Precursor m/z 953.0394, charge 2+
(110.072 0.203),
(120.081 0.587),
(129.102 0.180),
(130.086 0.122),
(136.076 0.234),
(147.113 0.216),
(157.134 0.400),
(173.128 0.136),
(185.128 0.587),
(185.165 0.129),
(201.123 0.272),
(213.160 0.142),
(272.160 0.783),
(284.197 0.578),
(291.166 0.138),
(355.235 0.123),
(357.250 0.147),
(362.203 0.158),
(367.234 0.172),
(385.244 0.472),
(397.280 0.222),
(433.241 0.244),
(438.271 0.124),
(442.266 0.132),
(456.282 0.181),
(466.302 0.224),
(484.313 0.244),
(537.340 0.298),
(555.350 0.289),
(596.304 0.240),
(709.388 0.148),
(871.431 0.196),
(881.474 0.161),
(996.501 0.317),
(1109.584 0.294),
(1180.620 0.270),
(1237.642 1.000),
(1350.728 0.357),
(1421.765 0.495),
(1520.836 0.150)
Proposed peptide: SLALVALGALDTALYAAGSK (prob. 99%)
Mods: none; Chemical formula: C86H145N21O27; Bond coverage: 16 of 19; Neutral mass: 1904.064 Da; Order not shown by the fragments: S1-L2, T12-A13, G18-S19
Fragment assignments: y1 = 147.113, y3 = 291.166, y4 = 362.203, y5 = 433.241, y6 = 596.304, y7 = 709.388, y9 = 881.474, y10 = 996.501, y11 = 1109.584, y12 = 1180.620, y13 = 1237.642, y14 = 1350.728, y15 = 1421.765, y16 = 1520.836, b2 = 201.123, b3 = 272.160, b4 = 385.244, b5 = 484.313, b6 = 555.350, y1-18 = 129.102, y1-17 = 130.086, b4-18 = 367.234, b5-18 = 466.302, b6-18 = 537.340, a2 = 173.128, a4 = 357.250, int LA-28 = 157.134, int LA = 185.128, int LV-28 = 185.165, int LV = 213.160, int ALV = 284.197, int ALVA = 355.235, int LALV = 397.280, imm Y = 136.076

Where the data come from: Sample source (organism): Homo sapiens. Method used for fragmentation: HCD.